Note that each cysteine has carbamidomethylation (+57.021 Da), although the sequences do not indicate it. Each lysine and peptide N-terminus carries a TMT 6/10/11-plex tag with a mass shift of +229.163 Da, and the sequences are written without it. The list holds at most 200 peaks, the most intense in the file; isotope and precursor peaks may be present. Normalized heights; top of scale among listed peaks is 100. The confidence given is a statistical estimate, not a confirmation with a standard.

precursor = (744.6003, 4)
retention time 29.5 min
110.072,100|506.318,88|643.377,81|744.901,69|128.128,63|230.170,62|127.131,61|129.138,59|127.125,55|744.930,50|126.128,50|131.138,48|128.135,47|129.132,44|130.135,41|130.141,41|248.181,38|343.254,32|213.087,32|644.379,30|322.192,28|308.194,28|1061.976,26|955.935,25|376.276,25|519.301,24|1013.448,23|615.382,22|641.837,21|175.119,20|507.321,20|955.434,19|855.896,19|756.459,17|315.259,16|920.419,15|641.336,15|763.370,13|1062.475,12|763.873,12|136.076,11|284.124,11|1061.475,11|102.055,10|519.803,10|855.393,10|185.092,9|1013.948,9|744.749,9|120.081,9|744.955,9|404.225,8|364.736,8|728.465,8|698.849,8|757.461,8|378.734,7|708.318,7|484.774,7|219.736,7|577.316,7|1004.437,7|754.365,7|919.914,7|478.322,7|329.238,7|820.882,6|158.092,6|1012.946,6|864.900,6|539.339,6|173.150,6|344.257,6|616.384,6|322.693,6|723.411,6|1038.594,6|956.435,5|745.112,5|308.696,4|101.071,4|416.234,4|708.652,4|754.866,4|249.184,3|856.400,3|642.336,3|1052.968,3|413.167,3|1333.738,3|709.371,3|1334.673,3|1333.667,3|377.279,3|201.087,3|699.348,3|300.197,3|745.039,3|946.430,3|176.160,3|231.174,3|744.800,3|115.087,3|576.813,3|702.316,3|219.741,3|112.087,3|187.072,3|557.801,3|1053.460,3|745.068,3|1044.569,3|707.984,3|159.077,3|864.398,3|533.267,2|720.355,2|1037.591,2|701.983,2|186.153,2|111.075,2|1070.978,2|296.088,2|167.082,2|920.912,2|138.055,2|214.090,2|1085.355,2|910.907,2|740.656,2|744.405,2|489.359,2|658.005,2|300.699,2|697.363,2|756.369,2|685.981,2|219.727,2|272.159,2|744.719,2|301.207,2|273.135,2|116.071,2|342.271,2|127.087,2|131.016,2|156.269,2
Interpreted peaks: 175.119 [y1+], 404.225 [y3+], 533.267 [y4+], 1037.591 [y6+], 519.301 [y6++], 576.813 [y7++], 641.336 [y8++], 698.849 [y9++], 763.370 [y10++], 820.882 [y11++], 343.254 [b1+], 506.318 [b2+], 643.377 [b3+], 322.192 [b3++], 756.459 [b4+], 378.734 [b4++], 484.774 [b6++], 158.092 [y1-NH3+], 754.365 [y10-H2O++], 855.393 [y12-H3PO4++], 919.914 [y13-H3PO4++], 955.434 [y14-H3PO4++], 1012.946 [y15-H3PO4++], 1061.475 [y16-H3PO4++], 315.259 [a1+], 478.322 [a2+], 615.382 [a3+], 728.465 [a4+], 159.077 [int. DA-CO], 185.092 [int. PD-CO], 187.072 [int. DA], 201.087 [int. AE], 213.087 [int. PD], 284.124 [int. PDA], 413.167 [int. PDAE], 101.071 [Imm-Q], 102.055 [Imm-E], 110.072 [Imm-H], 112.087 [Imm-R-NH3], 120.081 [Imm-F], 136.076 [Imm-Y], 230.170 [whole tag], 126.128 [reporter], 127.125 [reporter], 127.131 [reporter], 128.128 [reporter], 128.135 [reporter], 129.132 [reporter], 129.138 [reporter], 130.135 [reporter], 130.141 [reporter], 131.138 [reporter], 111.075 [Imm-H 13C], 214.090 [int. PD 13C], 231.174 [whole tag 13C], 322.693 [b3++ 13C], 344.257 [b1+ 13C], 507.321 [b2+ 13C], 519.803 [y6++ 13C], 616.384 [a3+ 13C], 641.837 [y8++ 13C], 642.336 [y8++ 13C2], 644.379 [b3+ 13C], 699.348 [y9++ 13C], 754.866 [y10-H2O++ 13C], 757.461 [b4+ 13C], 763.873 [y10++ 13C], 855.896 [y12-H3PO4++ 13C], 856.400 [y12-H3PO4++ 13C2], 955.935 [y14-H3PO4++ 13C], 956.435 [y14-H3PO4++ 13C2], 1061.976 [y16-H3PO4++ 13C], 1062.475 [y16-H3PO4++ 13C2]
Likeliest peptide: IYHLPDAES[Phospho]DEDEDFKEQTR
Confidence in the match: very strong
Runners-up: none found
Chemical formula: C120[13C]8H194N29[15N]2O48P
Monoisotopic mass: 2974.3639 Da
Explained intensity: 76%
Source protein: Septin-2 (SEPTIN2, Q15019)
Residues: 210-229
Precursor neutral mass: 2974.372 Da
Order not shown by the fragments: P5-D6, A7-S9, F15-K16, Q18-T19

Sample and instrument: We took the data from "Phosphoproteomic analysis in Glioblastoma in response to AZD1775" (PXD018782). The sample comes from Homo sapiens. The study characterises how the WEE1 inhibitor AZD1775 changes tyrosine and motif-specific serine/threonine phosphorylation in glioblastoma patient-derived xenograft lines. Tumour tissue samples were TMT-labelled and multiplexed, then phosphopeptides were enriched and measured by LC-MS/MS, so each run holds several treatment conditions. Protease for the digest: trypsin. For these spectra the fragmentation method was HCD.